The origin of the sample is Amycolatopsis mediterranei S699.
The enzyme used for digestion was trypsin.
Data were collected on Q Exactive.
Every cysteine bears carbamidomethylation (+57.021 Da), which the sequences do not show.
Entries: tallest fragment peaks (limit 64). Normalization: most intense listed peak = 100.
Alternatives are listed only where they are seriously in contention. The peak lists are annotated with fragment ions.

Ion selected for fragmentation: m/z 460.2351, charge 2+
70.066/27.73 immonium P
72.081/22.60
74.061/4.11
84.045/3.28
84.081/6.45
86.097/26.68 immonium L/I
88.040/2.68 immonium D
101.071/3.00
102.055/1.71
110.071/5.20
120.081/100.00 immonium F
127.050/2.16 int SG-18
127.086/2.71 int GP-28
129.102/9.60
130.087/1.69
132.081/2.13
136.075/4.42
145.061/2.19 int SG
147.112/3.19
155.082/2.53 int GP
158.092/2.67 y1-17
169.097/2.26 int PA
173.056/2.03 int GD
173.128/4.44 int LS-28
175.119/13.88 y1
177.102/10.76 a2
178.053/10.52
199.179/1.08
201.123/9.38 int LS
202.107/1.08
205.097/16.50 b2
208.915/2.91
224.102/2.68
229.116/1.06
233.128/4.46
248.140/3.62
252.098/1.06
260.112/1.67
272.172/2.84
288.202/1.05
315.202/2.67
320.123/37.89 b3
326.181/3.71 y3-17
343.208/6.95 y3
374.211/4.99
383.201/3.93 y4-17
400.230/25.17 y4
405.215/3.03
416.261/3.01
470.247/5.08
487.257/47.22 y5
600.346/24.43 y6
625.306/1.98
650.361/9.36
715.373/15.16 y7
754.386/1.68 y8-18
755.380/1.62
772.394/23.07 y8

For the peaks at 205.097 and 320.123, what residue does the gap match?
The match is aspartate (D): gap 115.026, residue mass 115.027.

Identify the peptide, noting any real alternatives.
FGDLSGPAR (prob. 0.99)

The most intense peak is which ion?
The peak at m/z 120.081 belongs to immonium F, i.e. the immonium ion of phenylalanine.